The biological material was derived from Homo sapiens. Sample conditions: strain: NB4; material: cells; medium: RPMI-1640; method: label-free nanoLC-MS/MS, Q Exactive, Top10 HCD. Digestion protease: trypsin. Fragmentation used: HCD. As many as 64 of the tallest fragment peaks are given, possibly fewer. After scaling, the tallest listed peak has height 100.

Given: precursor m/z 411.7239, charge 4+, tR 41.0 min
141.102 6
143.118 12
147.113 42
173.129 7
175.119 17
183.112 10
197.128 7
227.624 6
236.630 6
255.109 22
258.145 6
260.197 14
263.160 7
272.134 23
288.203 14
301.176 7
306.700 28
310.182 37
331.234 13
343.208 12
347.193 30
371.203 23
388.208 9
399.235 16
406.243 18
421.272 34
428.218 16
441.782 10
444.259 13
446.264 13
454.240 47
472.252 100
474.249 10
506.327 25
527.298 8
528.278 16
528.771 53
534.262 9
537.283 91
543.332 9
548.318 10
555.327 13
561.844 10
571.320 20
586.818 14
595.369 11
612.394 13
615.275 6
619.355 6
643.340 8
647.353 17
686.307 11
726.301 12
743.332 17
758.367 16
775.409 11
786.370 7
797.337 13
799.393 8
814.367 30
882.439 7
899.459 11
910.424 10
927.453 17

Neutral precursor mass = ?
1642.866 Da. Working: subtract the proton mass 1.00728 from the m/z, then multiply by 4.

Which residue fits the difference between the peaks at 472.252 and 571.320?
Observed difference: 99.068. Matching residue: valine (V). Residue mass: 99.068.

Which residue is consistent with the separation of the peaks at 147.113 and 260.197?
The gap amounts to 113.084; the matching residue is leucine or isoleucine (L/I) at residue mass 113.084.

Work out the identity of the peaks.
- y1 +K, 147.113
- y2 +L, 260.197
- y3 +A, 331.234
- y9++, 537.283
- y10++ +V, 586.818
- b2 +DR, 272.134
- b3 +V, 371.203
- b4 +T, 472.252
- b4++, 236.630
- b5 +V, 571.320
- y9-H2O++, 528.278
- y9-NH3++, 528.771
- b2-NH3, 255.109
- b4-H2O, 454.240
- b4-H2O++, 227.624
- a3, 343.208
- a4, 444.259

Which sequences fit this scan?
DRVTVQEREAEALK
Reliability: firm

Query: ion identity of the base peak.
That's b4 at m/z 472.252, in other words the first 4 residues (DRVT), charge 1+.